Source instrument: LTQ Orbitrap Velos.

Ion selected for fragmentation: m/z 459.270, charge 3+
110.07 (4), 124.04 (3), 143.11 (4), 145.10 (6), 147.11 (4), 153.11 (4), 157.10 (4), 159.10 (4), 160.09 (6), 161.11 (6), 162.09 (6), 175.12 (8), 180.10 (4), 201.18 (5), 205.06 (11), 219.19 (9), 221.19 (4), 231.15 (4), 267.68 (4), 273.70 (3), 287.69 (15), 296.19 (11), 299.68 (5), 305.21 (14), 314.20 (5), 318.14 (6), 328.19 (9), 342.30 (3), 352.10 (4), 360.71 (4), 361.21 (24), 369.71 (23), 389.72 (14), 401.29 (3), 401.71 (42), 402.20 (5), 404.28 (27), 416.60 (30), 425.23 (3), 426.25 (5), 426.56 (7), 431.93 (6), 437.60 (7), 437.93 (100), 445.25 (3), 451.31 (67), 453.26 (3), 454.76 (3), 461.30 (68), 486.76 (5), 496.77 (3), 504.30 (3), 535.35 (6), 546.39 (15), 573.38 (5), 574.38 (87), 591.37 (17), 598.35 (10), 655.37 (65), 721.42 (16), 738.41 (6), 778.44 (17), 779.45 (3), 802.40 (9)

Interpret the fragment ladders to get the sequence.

For the precursor at m/z 459.270 in charge state 3+, the neutral mass is 1374.788 Da.

y ladder from the C-terminus, baseline water + proton = 19.018:
y1 451.31: +432.29 = K(+304.21)
y2 598.35: +147.04 = M(+15.99)
y3 655.37: +57.02 = G
y4 802.40: +147.03 = M(+15.99)
From the final y ion to the whole peptide (MH+): 573.40 = possibly L/I + R, after taking off the terminal +304.21

b-ion ladder, read starting at the N-terminus, from a single proton (1.007):
b1 404.28: +403.27 = V with the terminal +304.21
b2 461.30: +57.02 = G
b3 574.38: +113.08 = L/I
b4 721.42: +147.04 = M(+15.99)
b5 778.44: +57.02 = G
Final b -> MH+ less water: 579.34 = possibly K(+304.21) + M(+15.99)

(itraq8)-VGIM(ox)GM(ox)K(itraq8) matches; calculated mass 1374.782 Da. The masses do not tell L from I, so that choice is not read from the ladders.

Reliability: high
Peak identities:
- 451.31: y(1)
- 598.35: y(2)
- 299.68: y(2)++
- 655.37: y(3)
- 328.19: y(3)++
- 802.40: y(4)
- 401.71: y(4)++
- 486.76: y(6)++
- 404.28: b(1)
- 461.30: b(2)
- 574.38: b(3)
- 721.42: b(4)
- 778.44: b(5)
- 267.68: y(2)-CH4SO++
- 591.37: y(3)-CH4SO
- 296.19: y(3)-CH4SO++
- 738.41: y(4)-CH4SO
- 369.71: y(4)-CH4SO++
- 454.76: y(6)-CH4SO++
- 546.39: a(3)
- 437.93: prec-CH4SO+++
- 453.26: prec-H2O+++
- 205.06: internal M(ox)G
- 318.14: internal GIM(ox)
- 352.10: internal M(ox)GM(ox)
- 305.21: whole tag
- 402.20: y(4)++ iso1